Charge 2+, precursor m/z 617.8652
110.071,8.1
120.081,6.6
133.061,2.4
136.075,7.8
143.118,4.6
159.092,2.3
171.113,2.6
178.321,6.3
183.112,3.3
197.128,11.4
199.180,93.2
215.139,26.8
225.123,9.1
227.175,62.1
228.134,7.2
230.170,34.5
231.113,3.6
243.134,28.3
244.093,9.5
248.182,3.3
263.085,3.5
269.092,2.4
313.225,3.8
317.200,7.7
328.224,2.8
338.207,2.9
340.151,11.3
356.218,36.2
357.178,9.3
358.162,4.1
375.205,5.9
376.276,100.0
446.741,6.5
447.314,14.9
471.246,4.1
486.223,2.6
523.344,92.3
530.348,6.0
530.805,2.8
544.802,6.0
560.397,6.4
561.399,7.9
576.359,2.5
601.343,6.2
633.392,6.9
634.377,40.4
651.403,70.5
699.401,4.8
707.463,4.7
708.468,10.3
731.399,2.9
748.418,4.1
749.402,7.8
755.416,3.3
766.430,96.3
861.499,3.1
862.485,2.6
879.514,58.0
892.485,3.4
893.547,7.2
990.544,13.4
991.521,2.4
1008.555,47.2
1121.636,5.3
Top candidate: ILELDQFK[+229.1629]
Certainty: 99%
Next best: none found
Elemental formula: C55[13C]4H96N11[15N]O16; Mass error: -1.1 ppm; Intensity explained: 84%; Backbone bonds with an ion: 7 of 7; Protein: X-ray repair cross-complementing protein 6 (XRCC6, P12956); Protein positions: 116-123; Organism: Homo sapiens
Peak labels:
120.081  imm. F
199.180  a2
215.139  int LE-CO
225.123  int LE-H2O
227.175  b2
230.170  cleaved tag
243.134  int LE
244.093  int DQ
328.224  a3
338.207  b3-H2O
340.151  int ELD-H2O
356.218  b3
357.178  int LDQ
358.162  int ELD
375.205  y4-NH3++
376.276  y1
471.246  int LELD
486.223  int ELDQ
523.344  y2
633.392  y3-H2O
634.377  y3-NH3
651.403  y3
748.418  y4-H2O
749.402  y4-NH3
766.430  y4
861.499  y5-H2O
862.485  y5-NH3
879.514  y5
990.544  y6-H2O
991.521  y6-NH3
1008.555  y6
1121.636  y7

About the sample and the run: Sample organism: Homo sapiens. Experimental condition: material: cultured cells. Peptides were generated by digestion with trypsin. Fragment spectra were generated by HCD and measured on Orbitrap Fusion Lumos.